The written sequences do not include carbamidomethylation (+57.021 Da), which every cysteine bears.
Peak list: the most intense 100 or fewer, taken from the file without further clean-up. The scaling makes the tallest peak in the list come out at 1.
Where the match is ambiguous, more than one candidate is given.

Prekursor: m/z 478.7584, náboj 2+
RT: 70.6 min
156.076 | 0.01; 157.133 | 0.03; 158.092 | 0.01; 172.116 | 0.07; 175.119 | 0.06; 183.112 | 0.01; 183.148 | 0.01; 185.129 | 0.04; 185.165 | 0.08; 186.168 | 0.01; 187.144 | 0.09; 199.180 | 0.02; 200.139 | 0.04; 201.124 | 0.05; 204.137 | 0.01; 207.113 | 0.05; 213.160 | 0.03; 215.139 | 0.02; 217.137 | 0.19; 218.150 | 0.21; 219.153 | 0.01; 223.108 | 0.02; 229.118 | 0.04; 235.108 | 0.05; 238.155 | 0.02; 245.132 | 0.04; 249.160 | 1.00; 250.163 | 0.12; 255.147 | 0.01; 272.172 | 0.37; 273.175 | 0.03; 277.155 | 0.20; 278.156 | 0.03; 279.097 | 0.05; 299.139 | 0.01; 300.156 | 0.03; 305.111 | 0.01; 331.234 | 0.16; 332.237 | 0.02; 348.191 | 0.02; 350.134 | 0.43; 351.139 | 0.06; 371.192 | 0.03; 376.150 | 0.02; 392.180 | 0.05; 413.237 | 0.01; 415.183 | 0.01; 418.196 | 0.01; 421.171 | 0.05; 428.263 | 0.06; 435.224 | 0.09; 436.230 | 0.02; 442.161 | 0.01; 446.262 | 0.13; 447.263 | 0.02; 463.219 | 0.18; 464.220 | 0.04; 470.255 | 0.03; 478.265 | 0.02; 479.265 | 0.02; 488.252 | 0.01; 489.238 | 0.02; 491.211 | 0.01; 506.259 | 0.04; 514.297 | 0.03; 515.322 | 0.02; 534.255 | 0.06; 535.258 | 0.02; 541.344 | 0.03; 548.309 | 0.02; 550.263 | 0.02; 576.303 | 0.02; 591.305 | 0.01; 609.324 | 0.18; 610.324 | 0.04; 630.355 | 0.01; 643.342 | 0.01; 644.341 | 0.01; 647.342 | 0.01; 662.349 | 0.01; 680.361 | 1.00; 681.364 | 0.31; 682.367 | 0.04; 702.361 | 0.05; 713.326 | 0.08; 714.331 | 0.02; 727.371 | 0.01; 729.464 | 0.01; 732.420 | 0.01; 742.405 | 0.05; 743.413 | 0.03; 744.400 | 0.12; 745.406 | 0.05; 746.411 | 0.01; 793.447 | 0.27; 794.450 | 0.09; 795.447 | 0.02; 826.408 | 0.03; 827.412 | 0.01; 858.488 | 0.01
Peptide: YLAYDIAK [near certain]
Modifications: none
Formula: C46H69N9O13
Precursor error: +0.8 ppm
Source protein: Enoyl-[acyl-carrier-protein] reductase [NADH] FabI (fabI, O67505)
Residues: 172-179
Organism: Aquifex aeolicus
Ion assignments: int. LA-28 157.133, int. LA 185.129, y2-18 200.139, y2-17 201.124, int. AY-28 207.113, y2 218.150, y2 isotope 219.153, int. DI 229.118, int. AY 235.108, a2 249.160, a2 isotope 250.163, b2 277.155, b2 isotope 278.156, int. YD 279.097, int. DIA 300.156, y3 331.234, y3 isotope 332.237, b3 348.191, int. AYD 350.134, int. AYD isotope 351.139, int. YDI 392.180, y4 446.262, y4 isotope 447.263, int. LAYD 463.219, int. LAYD isotope 464.220, y5 609.324, y5 isotope 610.324, y6-18 662.349, y6 680.361, y6 isotope 681.364, y6 2nd isotope 682.367, y7 793.447, y7 isotope 794.450, y7 2nd isotope 795.447

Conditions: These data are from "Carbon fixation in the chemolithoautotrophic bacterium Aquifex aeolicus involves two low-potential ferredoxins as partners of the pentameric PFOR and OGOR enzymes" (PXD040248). Origin (species): Aquifex aeolicus. Sample details: strain: VF5; material: cells; medium: SME mineral medium with thiosulfate under H2/CO2; time: late exponential phase; extract: total protein extract (5% SDS), S-Trap digestion. The proteins underwent trypsin digestion. Which instrument and fragmentation? Q Exactive and HCD.